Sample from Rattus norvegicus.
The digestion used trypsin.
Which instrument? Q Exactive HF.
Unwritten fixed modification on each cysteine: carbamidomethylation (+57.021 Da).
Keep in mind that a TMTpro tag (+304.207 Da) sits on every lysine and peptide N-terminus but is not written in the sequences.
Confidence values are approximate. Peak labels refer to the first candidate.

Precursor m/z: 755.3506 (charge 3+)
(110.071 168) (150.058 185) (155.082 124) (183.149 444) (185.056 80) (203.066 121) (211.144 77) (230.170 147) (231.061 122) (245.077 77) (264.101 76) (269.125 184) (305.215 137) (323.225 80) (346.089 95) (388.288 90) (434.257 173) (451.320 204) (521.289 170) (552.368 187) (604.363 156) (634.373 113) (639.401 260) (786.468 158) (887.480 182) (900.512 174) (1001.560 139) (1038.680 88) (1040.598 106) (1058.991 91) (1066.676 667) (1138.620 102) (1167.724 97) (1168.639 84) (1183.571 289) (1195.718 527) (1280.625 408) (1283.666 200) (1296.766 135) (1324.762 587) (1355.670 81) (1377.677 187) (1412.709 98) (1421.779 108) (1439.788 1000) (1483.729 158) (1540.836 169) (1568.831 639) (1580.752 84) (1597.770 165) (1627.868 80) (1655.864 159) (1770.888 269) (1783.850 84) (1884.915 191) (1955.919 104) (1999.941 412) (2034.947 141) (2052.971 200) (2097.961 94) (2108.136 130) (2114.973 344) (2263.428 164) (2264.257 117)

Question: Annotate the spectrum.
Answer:
m/z 150.058: y1
m/z 264.101: y2
m/z 434.257: b1
m/z 521.289: b2
m/z 634.373: b3
m/z 1066.676: b4
m/z 1195.718: b5
m/z 1324.762: b6
m/z 1439.788: b7
m/z 1568.831: b8
m/z 1655.864: b9
m/z 1770.888: b10
m/z 2114.973: b13
m/z 1421.779: b7-18
m/z 2097.961: b13-17
m/z 1038.680: a4
m/z 1167.724: a5
m/z 1296.766: a6
m/z 1540.836: a8
m/z 1627.868: a9
m/z 185.056: int. SD-18
m/z 203.066: int. SD
m/z 231.061: int. DD
m/z 245.077: int. ED
m/z 346.089: int. DDD
m/z 305.215: tag ion

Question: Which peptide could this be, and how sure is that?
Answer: ESLKEEDESDDDNM
Match probability: 0.99
Competing matches: nothing close
Likely co-fragmented peptide: GLEPGEPPPGEQGEPQVSR (3+), giving b3 604.363, b6 887.480, y11 1183.571, y12 1280.625, y13 1377.677